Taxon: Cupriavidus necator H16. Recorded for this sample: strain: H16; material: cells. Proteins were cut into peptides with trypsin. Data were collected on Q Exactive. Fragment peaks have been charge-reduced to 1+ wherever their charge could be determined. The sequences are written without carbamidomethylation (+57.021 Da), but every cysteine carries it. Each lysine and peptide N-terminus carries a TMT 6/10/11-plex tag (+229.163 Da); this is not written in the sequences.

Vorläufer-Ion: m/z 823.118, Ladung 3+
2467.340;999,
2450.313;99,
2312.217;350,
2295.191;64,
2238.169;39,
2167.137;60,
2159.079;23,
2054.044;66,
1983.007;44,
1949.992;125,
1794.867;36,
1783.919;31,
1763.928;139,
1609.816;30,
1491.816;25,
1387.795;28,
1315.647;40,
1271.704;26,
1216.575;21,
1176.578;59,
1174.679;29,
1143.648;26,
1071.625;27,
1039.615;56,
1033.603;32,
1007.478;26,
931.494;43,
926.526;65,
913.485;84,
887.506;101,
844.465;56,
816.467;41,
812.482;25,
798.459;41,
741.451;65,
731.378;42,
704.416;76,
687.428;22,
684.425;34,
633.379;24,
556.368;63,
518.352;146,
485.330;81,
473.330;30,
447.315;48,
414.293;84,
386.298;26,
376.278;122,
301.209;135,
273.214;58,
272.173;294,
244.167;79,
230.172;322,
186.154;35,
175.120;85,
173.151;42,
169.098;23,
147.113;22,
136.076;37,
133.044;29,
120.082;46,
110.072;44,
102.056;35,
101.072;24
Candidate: ALAAQGANIIVNGFGDADAAK, carrying a sodium ion in place of a proton (+21.982 Da) at an undetermined site
ID confidence: 90%
Source protein: D-beta-hydroxybutyrate dehydrogenase (hbdH1, Q9X6U2); Species: Cupriavidus necator
Assignments: 376.28 y1 | 447.32 y2 | 518.35 y3 | 633.38 y4 | 704.42 y5 | 1216.58 y10 | 1315.65 y11 | 1783.92 y16 | 1983.01 y18 | 2054.04 y19 | 2167.14 y20 | 301.21 b1 | 414.29 b2 | 485.33 b3 | 556.37 b4 | 684.43 b5 | 741.45 b6 | 812.48 b7 | 926.53 b8 | 1039.62 b9 | 1763.93 b16 | 1949.99 b18 | 273.21 a1 | 386.30 a2 | 2467.34 parent | 101.07 imm. Q | 120.08 imm. F | 230.17 whole tag